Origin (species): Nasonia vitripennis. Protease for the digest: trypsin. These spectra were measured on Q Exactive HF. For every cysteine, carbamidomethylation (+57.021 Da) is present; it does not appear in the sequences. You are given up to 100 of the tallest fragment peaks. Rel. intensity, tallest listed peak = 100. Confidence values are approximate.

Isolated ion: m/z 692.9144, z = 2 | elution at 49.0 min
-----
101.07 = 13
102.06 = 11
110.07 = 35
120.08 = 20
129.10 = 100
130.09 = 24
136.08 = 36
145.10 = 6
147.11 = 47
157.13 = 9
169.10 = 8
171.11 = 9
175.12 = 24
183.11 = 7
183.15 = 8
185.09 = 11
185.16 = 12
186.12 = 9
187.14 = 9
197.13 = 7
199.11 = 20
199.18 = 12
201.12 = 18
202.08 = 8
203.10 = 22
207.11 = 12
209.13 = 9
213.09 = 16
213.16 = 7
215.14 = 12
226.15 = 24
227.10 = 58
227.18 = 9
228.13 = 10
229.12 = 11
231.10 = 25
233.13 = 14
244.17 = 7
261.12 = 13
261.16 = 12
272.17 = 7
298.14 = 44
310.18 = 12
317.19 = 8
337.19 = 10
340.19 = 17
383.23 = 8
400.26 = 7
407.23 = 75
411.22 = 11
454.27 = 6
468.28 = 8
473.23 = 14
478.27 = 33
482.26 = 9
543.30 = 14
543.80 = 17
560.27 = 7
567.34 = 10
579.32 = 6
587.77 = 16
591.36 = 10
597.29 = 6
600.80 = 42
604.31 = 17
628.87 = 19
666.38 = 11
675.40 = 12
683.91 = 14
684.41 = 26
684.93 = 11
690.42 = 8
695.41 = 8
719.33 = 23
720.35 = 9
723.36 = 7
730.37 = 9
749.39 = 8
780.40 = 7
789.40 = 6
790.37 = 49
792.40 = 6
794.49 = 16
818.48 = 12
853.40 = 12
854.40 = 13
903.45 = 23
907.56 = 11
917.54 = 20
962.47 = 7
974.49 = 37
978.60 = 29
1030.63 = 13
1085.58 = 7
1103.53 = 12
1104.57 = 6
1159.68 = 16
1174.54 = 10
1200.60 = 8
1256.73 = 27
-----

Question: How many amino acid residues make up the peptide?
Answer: 12 amino acid residues.

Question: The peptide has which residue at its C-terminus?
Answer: Lysine (K).

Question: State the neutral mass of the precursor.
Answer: M = (m/z − 1.00728) × 2 = 1383.814 Da.

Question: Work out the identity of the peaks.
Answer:
mz,ion
101.07,Q immonium
102.06,E immonium
129.10,y1-H2O+
130.09,y1-NH3+
136.08,Y immonium
147.11,y1+
209.13,b2-NH3+
226.15,b2+
310.18,y2+
337.19,b3-H2O+
340.19,int. PEI
407.23,y3+
468.28,b4+
478.27,y4+
591.36,y5+
628.87,y11++
666.38,int. PEIVQV
683.91,precursor-H2O++
684.41,precursor-NH3++
690.42,y6+
695.41,b6+
818.48,y7+
907.56,b8+
917.54,y8+
978.60,b9+
1030.63,y9+
1159.68,y10+
1256.73,y11+

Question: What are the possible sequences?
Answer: KPEIVQVIAPYK
Conf.: 99%

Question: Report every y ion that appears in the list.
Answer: y1, y2, y3, y4, y5, y6, y7, y8, y9, y10 and y11.